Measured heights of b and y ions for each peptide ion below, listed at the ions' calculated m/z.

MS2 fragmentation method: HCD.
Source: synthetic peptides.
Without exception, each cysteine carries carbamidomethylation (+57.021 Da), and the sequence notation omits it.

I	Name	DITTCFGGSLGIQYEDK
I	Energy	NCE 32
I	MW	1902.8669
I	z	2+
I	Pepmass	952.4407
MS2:
m/z: 147.1128 Int.: 0.15 [y1],
m/z: 229.1183 Int.: 0.63 [b2],
m/z: 262.1397 Int.: 0.39 [y2],
m/z: 330.1660 Int.: 0.26 [b3],
m/z: 391.1823 Int.: 0.25 [y3],
m/z: 554.2457 Int.: 0.63 [y4],
m/z: 682.3043 Int.: 0.53 [y5],
m/z: 795.3883 Int.: 0.22 [y6],
m/z: 852.4098 Int.: 0.72 [y7],
m/z: 965.4938 Int.: 0.23 [y8],
m/z: 1052.5259 Int.: 0.21 [y9],
m/z: 1109.5474 Int.: 0.28 [y10],
m/z: 1166.5688 Int.: 1.00 [y11],
m/z: 1313.6372 Int.: 0.53 [y12],
m/z: 1473.6678 Int.: 0.16 [y13]

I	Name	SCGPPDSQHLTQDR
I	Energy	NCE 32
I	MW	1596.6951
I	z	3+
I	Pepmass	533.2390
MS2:
m/z: 175.1190 Int.: 0.16 [y1],
m/z: 248.0699 Int.: 0.35 [b2],
m/z: 290.1459 Int.: 0.03 [y2],
m/z: 305.0914 Int.: 0.07 [b3],
m/z: 385.2012 Int.: 0.04 [y6^2+],
m/z: 418.2045 Int.: 0.04 [y3],
m/z: 492.7465 Int.: 0.10 [y8^2+],
m/z: 519.2521 Int.: 0.25 [y4],
m/z: 550.2599 Int.: 0.07 [y9^2+],
m/z: 598.7864 Int.: 0.50 [y10^2+],
m/z: 632.3362 Int.: 0.21 [y5],
m/z: 647.3127 Int.: 0.79 [y11^2+],
m/z: 675.8235 Int.: 1.00 [y12^2+],
m/z: 769.3951 Int.: 0.20 [y6],
m/z: 897.4537 Int.: 0.06 [y7],
m/z: 984.4857 Int.: 0.11 [y8],
m/z: 1099.5127 Int.: 0.09 [y9],
m/z: 1196.5654 Int.: 0.43 [y10]

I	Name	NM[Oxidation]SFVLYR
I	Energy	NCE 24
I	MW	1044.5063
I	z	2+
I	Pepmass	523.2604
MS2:
m/z: 175.1190 Int.: 0.08 [y1],
m/z: 262.0856 Int.: 0.56 [b2],
m/z: 275.6710 Int.: 0.01 [y4^2+],
m/z: 338.1823 Int.: 0.22 [y2],
m/z: 349.1176 Int.: 0.08 [b3],
m/z: 349.2052 Int.: 0.01 [y5^2+],
m/z: 392.7213 Int.: 0.01 [y6^2+],
m/z: 451.2664 Int.: 0.39 [y3],
m/z: 466.2390 Int.: 0.13 [y7^2+],
m/z: 496.1860 Int.: 0.04 [b4],
m/z: 550.3348 Int.: 0.37 [y4],
m/z: 595.2545 Int.: 0.04 [b5],
m/z: 697.4032 Int.: 0.35 [y5],
m/z: 708.3385 Int.: 0.01 [b6],
m/z: 784.4352 Int.: 1.00 [y6],
m/z: 871.4019 Int.: 0.01 [b7],
m/z: 931.4706 Int.: 0.02 [y7]

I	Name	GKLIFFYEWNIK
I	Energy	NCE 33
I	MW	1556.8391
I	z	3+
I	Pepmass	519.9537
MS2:
m/z: 147.1128 Int.: 0.19 [y1],
m/z: 186.1237 Int.: 0.19 [b2],
m/z: 260.1969 Int.: 0.19 [y2],
m/z: 280.6632 Int.: 0.02 [y4^2+],
m/z: 299.2078 Int.: 0.13 [b3],
m/z: 374.2398 Int.: 0.37 [y3],
m/z: 412.2918 Int.: 0.26 [b4],
m/z: 426.7162 Int.: 0.08 [y6^2+],
m/z: 435.2496 Int.: 0.02 [b7^2+],
m/z: 500.2504 Int.: 0.02 [y7^2+],
m/z: 559.3602 Int.: 0.54 [b5],
m/z: 560.3191 Int.: 0.85 [y4],
m/z: 689.3617 Int.: 1.00 [y5],
m/z: 706.4286 Int.: 0.42 [b6],
m/z: 852.4250 Int.: 0.74 [y6],
m/z: 869.4920 Int.: 0.07 [b7],
m/z: 998.5346 Int.: 0.01 [b8],
m/z: 999.4935 Int.: 0.11 [y7],
m/z: 1146.5619 Int.: 0.01 [y8]

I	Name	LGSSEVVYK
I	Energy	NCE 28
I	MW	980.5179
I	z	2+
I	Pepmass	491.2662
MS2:
m/z: 147.1128 Int.: 0.10 [y1],
m/z: 171.1128 Int.: 0.50 [b2],
m/z: 258.1448 Int.: 0.08 [b3],
m/z: 310.1761 Int.: 0.20 [y2],
m/z: 345.1768 Int.: 0.01 [b4],
m/z: 362.6974 Int.: 0.01 [y6^2+],
m/z: 406.2134 Int.: 0.07 [y7^2+],
m/z: 409.2445 Int.: 0.11 [y3],
m/z: 434.7242 Int.: 0.01 [y8^2+],
m/z: 474.2195 Int.: 0.01 [b5],
m/z: 508.3130 Int.: 0.10 [y4],
m/z: 573.2878 Int.: 0.03 [b6],
m/z: 637.3555 Int.: 0.10 [y5],
m/z: 672.3563 Int.: 0.02 [b7],
m/z: 724.3876 Int.: 0.21 [y6],
m/z: 811.4196 Int.: 0.59 [y7],
m/z: 835.4196 Int.: 0.01 [b8],
m/z: 868.4411 Int.: 1.00 [y8]

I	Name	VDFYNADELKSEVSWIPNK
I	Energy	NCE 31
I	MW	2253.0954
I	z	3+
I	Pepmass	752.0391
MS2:
m/z: 147.1128 Int.: 0.12 [y1],
m/z: 215.1026 Int.: 0.20 [b2],
m/z: 261.1557 Int.: 0.12 [y2],
m/z: 358.2085 Int.: 1.00 [y3],
m/z: 362.1711 Int.: 0.10 [b3],
m/z: 471.2926 Int.: 0.08 [y4],
m/z: 657.3719 Int.: 0.02 [y5],
m/z: 744.4039 Int.: 0.12 [y6],
m/z: 772.9014 Int.: 0.04 [y13^2+],
m/z: 808.4199 Int.: 0.02 [y14^2+],
m/z: 843.4723 Int.: 0.05 [y7],
m/z: 865.4414 Int.: 0.12 [y15^2+],
m/z: 946.9731 Int.: 0.06 [y16^2+],
m/z: 972.5149 Int.: 0.04 [y8],
m/z: 1020.5073 Int.: 0.07 [y17^2+],
m/z: 1059.5470 Int.: 0.09 [y9],
m/z: 1078.0208 Int.: 0.05 [y18^2+],
m/z: 1187.6418 Int.: 0.02 [y10]